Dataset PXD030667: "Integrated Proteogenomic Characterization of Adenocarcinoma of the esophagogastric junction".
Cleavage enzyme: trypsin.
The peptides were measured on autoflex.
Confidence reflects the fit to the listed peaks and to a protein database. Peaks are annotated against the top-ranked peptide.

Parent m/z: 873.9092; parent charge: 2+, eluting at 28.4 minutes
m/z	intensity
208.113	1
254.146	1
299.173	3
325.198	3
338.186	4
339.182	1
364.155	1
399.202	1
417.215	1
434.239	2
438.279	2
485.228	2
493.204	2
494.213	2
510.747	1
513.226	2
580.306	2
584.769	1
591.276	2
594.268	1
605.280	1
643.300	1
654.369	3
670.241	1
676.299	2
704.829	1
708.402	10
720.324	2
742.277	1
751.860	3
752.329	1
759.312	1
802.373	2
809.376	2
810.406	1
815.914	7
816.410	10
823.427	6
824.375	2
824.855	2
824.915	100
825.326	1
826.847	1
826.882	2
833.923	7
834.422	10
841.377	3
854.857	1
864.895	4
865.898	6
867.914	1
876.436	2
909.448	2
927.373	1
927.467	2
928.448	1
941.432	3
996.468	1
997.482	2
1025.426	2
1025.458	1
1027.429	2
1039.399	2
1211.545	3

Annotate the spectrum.
b3-H3PO4 (325.20), b4-H3PO4 (438.28), y4 (580.31), b5-H2O (605.28), y5 (708.40), b6 (752.33), y6 (823.43), parent-H3PO4++ (824.92), parent-H2O++ (864.90), b9-H3PO4 (941.43), b9 (1039.40), y10 (1211.55)

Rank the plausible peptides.
RVS[+79.9663]ISEGDDKIEYR [0.98]

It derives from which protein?
rRNA 2'-O-methyltransferase fibrillarin (FBL, P22087), residues 122 to 135.

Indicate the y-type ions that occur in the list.
y4, y5, y6 and y10.

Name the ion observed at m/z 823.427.
That peak, m/z 823.427, is y6: the last 6 residues (DKIEYR), charge 1+.

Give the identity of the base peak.
m/z 824.915, ion parent-H3PO4++, the whole peptide after loss of phosphoric acid.